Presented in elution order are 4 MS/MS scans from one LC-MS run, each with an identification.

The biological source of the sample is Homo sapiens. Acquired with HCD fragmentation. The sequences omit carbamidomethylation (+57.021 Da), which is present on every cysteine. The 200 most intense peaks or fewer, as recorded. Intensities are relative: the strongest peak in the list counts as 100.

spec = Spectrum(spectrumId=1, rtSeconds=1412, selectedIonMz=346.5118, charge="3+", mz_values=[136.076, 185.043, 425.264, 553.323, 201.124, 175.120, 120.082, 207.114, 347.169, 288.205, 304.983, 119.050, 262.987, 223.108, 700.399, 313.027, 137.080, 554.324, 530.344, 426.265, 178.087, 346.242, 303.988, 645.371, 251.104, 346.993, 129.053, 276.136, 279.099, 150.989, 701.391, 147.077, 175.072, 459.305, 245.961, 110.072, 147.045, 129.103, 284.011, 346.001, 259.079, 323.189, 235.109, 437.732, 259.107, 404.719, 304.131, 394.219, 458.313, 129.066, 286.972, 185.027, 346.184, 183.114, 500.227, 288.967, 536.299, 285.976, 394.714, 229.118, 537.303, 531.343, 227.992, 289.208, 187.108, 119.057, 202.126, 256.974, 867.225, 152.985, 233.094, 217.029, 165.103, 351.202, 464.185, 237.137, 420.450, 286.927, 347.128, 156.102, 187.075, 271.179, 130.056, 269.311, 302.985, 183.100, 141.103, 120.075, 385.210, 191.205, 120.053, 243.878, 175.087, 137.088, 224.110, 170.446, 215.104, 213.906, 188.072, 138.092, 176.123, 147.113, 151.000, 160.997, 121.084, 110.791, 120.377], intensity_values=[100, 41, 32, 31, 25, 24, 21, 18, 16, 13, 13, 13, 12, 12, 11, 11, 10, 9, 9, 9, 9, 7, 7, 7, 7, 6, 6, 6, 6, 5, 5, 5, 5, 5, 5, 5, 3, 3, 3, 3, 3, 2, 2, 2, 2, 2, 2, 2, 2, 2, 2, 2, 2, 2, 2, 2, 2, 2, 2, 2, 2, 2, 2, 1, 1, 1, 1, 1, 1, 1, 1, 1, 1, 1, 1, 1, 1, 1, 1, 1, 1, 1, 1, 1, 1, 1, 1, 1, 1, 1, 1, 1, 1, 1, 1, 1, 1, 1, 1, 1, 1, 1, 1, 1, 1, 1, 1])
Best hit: YSSFQHIR (0.99)
Share of listed intensity explained: 53%; Bonds covered: 7 of 7; Species: Homo sapiens
Identified fragments:
- Imm-H, 110.072
- Imm-F, 120.082
- Imm-F iso1, 121.084
- Imm-Y, 136.076
- Imm-Y iso1, 137.080
- int(SS-CO), 147.077
- int(SS), 175.072
- y1, 175.120
- y1 iso1, 176.123
- int(SF-CO), 207.114
- a2, 223.108
- a2 iso1, 224.110
- b2-H2O, 233.094
- int(SF), 235.109
- b2, 251.104
- y2-NH3, 271.179
- int(FQ), 276.136
- y2, 288.205
- y2 iso1, 289.208
- y6-H2O²⁺, 385.210
- y6²⁺, 394.219
- y3, 425.264
- y3 iso1, 426.265
- y7²⁺, 437.732
- int(SFQH), 500.227
- y4-NH3, 536.299
- y4, 553.323
- y4 iso1, 554.324
- y5, 700.399

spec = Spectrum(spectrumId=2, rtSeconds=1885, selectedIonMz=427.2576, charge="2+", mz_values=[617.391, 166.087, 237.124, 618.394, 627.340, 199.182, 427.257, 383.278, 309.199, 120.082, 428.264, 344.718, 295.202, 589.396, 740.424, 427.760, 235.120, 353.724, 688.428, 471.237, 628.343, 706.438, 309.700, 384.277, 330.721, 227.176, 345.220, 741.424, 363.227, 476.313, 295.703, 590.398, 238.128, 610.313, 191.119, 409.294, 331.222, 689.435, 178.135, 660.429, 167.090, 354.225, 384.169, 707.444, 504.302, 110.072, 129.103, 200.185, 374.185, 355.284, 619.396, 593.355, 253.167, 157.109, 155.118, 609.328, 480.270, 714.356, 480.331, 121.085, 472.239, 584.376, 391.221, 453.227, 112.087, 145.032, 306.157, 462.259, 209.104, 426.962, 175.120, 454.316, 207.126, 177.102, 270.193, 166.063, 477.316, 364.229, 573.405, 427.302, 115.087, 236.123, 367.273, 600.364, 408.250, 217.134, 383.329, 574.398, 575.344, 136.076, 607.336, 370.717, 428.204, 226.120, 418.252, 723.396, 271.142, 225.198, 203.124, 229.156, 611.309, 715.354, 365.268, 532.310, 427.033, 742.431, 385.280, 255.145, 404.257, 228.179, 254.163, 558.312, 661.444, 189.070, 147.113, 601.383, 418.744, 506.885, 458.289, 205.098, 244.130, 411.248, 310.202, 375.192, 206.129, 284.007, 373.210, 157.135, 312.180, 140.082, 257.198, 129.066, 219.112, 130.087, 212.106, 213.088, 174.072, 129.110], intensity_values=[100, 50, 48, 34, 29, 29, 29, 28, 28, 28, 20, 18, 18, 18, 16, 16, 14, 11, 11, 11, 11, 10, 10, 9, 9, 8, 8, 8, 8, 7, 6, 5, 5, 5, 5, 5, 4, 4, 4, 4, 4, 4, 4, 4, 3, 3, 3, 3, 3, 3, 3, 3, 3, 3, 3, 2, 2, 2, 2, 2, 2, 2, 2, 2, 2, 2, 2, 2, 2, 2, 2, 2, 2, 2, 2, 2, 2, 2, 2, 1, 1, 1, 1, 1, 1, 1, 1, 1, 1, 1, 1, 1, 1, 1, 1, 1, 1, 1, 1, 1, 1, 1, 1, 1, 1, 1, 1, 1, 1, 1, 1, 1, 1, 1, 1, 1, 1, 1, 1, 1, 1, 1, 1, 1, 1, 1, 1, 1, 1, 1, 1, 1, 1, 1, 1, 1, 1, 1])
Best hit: LLRPHAF (0.99)
Share of listed intensity explained: 76%; Bonds covered: 6 of 6; Species: Homo sapiens
Identified fragments:
- Imm-H, 110.072
- Imm-R-NH3, 112.087
- Imm-F, 120.082
- Imm-F iso1, 121.085
- y1, 166.087
- y1 iso1, 167.090
- a2, 199.182
- a2 iso1, 200.185
- int(PH-CO), 207.126
- int(HA), 209.104
- b2, 227.176
- b2 iso1, 228.179
- int(PH), 235.120
- int(PH) iso1, 236.123
- y2, 237.124
- y2 iso1, 238.128
- int(RP), 254.163
- int(LR), 270.193
- int(PHA), 306.157
- b5²⁺, 309.199
- b5²⁺ iso1, 309.700
- b5²⁺ iso2, 310.202
- b6²⁺, 344.718
- b6²⁺ iso1, 345.220
- a3, 355.284
- b3-H2O, 365.268
- y6²⁺, 370.717
- y3, 374.185
- y3 iso1, 375.192
- b3, 383.278
- int(RPH), 391.221
- parent-H2O²⁺, 418.252
- parent-NH3²⁺, 418.744
- parent²⁺, 427.257
- parent²⁺ iso1, 427.760
- y4-H2O, 453.227
- int(RPHA), 462.259
- y4, 471.237
- y4 iso1, 472.239
- b4, 480.331
- a5, 589.396
- a5 iso1, 590.398
- b5-NH3, 600.364
- y5-NH3, 610.313
- b5, 617.391
- b5 iso1, 618.394
- b5 iso2, 619.396
- y5, 627.340
- y5 iso1, 628.343
- a6, 660.429
- b6, 688.428
- b6 iso1, 689.435
- y6-NH3, 723.396
- y6, 740.424
- y6 iso1, 741.424
- y6 iso2, 742.431

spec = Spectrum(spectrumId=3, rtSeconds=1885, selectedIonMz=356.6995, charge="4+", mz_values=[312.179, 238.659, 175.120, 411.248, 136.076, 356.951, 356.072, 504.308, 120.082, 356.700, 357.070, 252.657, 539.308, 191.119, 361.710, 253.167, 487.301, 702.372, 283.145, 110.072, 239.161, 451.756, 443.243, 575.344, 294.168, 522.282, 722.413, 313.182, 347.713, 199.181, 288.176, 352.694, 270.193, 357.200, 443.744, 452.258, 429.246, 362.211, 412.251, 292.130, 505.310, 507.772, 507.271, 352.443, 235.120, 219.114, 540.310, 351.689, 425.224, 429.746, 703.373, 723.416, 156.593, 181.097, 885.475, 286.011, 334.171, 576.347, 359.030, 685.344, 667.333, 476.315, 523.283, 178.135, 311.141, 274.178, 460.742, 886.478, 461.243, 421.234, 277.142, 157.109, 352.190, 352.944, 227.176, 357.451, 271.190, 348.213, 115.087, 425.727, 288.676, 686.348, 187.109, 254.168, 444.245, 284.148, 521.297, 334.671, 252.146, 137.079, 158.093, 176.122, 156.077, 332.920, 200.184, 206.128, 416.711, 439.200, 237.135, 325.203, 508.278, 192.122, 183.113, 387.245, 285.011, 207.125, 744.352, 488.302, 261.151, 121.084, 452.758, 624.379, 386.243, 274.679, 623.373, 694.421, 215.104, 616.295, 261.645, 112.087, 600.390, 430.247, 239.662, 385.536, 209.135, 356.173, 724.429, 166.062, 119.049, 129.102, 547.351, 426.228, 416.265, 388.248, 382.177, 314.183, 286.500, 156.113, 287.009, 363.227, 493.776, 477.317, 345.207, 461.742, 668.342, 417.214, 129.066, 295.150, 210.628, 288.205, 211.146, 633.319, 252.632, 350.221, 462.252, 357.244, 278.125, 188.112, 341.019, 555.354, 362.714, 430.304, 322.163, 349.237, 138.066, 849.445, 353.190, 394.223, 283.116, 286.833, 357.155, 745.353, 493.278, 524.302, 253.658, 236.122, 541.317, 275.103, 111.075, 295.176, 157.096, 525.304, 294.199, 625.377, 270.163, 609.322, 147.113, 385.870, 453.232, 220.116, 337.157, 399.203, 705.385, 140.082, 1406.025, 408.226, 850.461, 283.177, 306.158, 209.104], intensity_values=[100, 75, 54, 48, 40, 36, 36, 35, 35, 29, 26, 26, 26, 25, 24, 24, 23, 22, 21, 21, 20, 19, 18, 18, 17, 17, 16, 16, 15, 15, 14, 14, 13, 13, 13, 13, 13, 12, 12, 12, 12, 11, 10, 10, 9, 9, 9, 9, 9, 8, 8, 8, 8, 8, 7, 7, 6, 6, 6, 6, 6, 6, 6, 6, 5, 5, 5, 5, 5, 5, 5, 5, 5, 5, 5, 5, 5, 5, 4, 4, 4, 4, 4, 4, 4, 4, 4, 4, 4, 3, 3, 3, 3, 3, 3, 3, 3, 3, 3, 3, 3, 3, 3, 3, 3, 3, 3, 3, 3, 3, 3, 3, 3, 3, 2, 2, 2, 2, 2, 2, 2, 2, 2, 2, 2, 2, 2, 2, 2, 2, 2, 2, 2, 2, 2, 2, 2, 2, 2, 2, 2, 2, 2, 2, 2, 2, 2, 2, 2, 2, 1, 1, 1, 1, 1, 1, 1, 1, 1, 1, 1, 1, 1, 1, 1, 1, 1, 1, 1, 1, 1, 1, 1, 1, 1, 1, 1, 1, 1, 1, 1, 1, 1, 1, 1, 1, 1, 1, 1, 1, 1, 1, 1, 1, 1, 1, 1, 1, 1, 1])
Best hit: LRPHAFYQVHR (0.99)
Share of listed intensity explained: 70%; Bonds covered: 8 of 10
Identified fragments:
- Imm-H, 110.072
- Imm-H iso1, 111.075
- Imm-R-NH3, 112.087
- Imm-F, 120.082
- Imm-F iso1, 121.084
- Imm-Y, 136.076
- Imm-Y iso1, 137.079
- y2²⁺, 156.593
- y2²⁺ iso1, 157.096
- y1-H2O, 157.109
- y1-NH3, 158.093
- y1, 175.120
- y1 iso1, 176.122
- int(AF-CO), 191.119
- int(AF-CO) iso1, 192.122
- y3²⁺, 206.128
- int(PH-CO), 207.125
- int(HA), 209.104
- int(AF), 219.114
- int(AF) iso1, 220.116
- int(PH), 235.120
- int(PH) iso1, 236.122
- int(VH), 237.135
- b4²⁺, 252.657
- b2-NH3, 253.167
- b2-NH3 iso1, 254.168
- y4-NH3²⁺, 261.645
- b2, 270.193
- int(FY-CO), 283.145
- int(FY-CO) iso1, 284.148
- b5²⁺, 288.176
- b5²⁺ iso1, 288.676
- int(YQ), 292.130
- y2-H2O, 294.168
- y2-NH3, 295.150
- int(PHA), 306.158
- int(FY), 311.141
- y2, 312.179
- y2 iso1, 313.182
- y2 iso2, 314.183
- b3-H2O, 349.237
- b3-NH3, 350.221
- y5²⁺, 351.689
- y5²⁺ iso1, 352.190
- parent-NH3⁴⁺, 352.443
- parent-NH3⁴⁺ iso1, 352.694
- parent-NH3⁴⁺ iso2, 352.944
- int(HAF), 356.173
- parent⁴⁺, 356.700
- parent⁴⁺ iso1, 356.951
- parent⁴⁺ iso2, 357.200
- parent⁴⁺ iso3, 357.451
- b6²⁺, 361.710
- b6²⁺ iso1, 362.211
- b6²⁺ iso2, 362.714
- int(AFY), 382.177
- y9³⁺, 385.536
- y9³⁺ iso1, 385.870
- y3-NH3, 394.223
- y3, 411.248
- y3 iso1, 412.251
- y6-NH3²⁺, 416.711
- y6-NH3²⁺ iso1, 417.214
- y6²⁺, 425.224
- y6²⁺ iso1, 425.727
- y6²⁺ iso2, 426.228
- int(FYQ), 439.200
- b7²⁺, 443.243
- b7²⁺ iso1, 443.744
- b7²⁺ iso2, 444.245
- y7²⁺, 460.742
- y7²⁺ iso1, 461.243
- y7²⁺ iso2, 461.742
- a4, 476.315
- a4 iso1, 477.317
- b4, 504.308
- b4 iso1, 505.310
- b8²⁺, 507.271
- b8²⁺ iso1, 507.772
- b8²⁺ iso2, 508.278
- y4-H2O, 521.297
- y4-NH3, 522.282
- y4-NH3 iso1, 523.283
- y4, 539.308
- y4 iso1, 540.310
- y4 iso2, 541.317
- a5, 547.351
- b5, 575.344
- b5 iso1, 576.347
- int(PHAFY), 616.295
- y5-NH3, 685.344
- y5-NH3 iso1, 686.348
- a6, 694.421
- y5, 702.372
- y5 iso1, 703.373
- b6-NH3, 705.385
- b6, 722.413
- b6 iso1, 723.416
- int(PHAFYQ), 744.352
- int(PHAFYQ) iso1, 745.353
- y6, 849.445
- b7, 885.475
- b7 iso1, 886.478

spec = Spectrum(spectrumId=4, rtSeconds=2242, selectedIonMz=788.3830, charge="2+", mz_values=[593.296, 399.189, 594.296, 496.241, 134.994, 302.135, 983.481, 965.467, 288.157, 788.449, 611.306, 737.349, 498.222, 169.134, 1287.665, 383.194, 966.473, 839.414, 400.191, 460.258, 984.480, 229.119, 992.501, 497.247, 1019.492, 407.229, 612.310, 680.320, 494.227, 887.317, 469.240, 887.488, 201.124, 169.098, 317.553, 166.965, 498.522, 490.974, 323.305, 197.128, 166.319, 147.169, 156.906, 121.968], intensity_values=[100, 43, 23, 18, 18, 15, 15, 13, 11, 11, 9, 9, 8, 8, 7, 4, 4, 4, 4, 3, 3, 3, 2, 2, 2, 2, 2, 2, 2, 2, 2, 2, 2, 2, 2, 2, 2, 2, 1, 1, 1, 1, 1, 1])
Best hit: VEPVGEDLGSPPPPAD (0.99)
Share of listed intensity explained: 81%; Bonds covered: 8 of 15; Species: Homo sapiens
Identified fragments:
- int(PA), 169.098
- int(PV-CO), 169.134
- int(PV), 197.128
- a2, 201.124
- b2, 229.119
- y3, 302.135
- int(EPVG), 383.194
- y4, 399.189
- y4 iso1, 400.191
- b4-H2O, 407.229
- int(PPPPA), 460.258
- y5, 496.241
- y5 iso1, 497.247
- int(PVGED), 498.222
- y6, 593.296
- y6 iso1, 594.296
- b6, 611.306
- b6 iso1, 612.310
- y7, 680.320
- y8, 737.349
- b8, 839.414
- y10, 965.467
- y10 iso1, 966.473
- b10, 983.481
- b10 iso1, 984.480